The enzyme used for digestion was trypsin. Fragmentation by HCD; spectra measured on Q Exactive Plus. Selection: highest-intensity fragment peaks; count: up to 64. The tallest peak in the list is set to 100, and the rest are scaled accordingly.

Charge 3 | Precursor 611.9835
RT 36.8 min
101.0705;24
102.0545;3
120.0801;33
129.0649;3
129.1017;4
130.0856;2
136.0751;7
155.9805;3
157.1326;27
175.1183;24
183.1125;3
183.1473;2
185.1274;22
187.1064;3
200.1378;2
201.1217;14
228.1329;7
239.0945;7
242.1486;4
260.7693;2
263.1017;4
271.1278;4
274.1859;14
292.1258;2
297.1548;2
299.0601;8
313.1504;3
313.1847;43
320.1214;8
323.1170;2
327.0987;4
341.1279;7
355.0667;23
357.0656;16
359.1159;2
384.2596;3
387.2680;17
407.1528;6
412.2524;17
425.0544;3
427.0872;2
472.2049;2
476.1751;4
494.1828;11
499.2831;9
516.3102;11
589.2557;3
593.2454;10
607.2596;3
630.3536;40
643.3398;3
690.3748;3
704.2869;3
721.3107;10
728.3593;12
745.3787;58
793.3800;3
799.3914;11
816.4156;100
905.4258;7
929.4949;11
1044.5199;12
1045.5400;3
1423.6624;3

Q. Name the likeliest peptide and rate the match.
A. ALQVSSGFDIADNEIVR
Certainty: 99%
Next best: n/a

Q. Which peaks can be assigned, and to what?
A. 175.1183: y1, 274.1859: y2, 387.2680: y3, 516.3102: y4, 630.3536: y5, 745.3787: y6, 816.4156: y7, 929.4949: y8, 1044.5199: y9, 185.1274: b2, 313.1847: b3, 412.2524: b4, 499.2831: b5, 643.3398: b7, 905.4258: b9, 728.3593: y6-17, 799.3914: y7-17, 157.1326: a2, 384.2596: a4, 187.1064: internal VS, 200.1378: internal QV-28, 228.1329: internal QV, 242.1486: internal LQ, 263.1017: internal FD, 292.1258: internal SGF, 320.1214: internal GFD, 359.1159: internal DNE, 407.1528: internal SGFD, 101.0705: immonium Q, 102.0545: immonium E, 120.0801: immonium F

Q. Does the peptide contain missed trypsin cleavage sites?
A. It has none.